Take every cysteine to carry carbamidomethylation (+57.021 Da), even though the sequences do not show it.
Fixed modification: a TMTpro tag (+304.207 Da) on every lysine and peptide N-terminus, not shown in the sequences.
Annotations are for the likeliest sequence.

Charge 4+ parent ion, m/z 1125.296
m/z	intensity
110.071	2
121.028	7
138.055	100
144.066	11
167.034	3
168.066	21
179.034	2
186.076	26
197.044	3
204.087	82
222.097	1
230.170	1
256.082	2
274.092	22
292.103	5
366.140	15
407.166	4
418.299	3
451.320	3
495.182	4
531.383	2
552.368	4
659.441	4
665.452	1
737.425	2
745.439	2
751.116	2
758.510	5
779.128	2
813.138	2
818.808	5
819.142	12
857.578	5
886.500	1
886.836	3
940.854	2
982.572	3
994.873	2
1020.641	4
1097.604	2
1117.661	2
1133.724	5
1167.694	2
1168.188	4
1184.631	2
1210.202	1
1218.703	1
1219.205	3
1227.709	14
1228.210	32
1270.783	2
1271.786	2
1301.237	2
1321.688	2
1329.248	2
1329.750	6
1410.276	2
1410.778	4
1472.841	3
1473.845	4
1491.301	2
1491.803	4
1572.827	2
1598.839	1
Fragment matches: none made
Best hit: none found
Neutral mass: 4497.155 Da

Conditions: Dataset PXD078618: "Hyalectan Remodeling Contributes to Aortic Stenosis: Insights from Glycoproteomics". The sample was prepared from Homo sapiens. Enzymatic digestion was performed using trypsin. Spectra were recorded on Orbitrap Ascend using HCD fragmentation.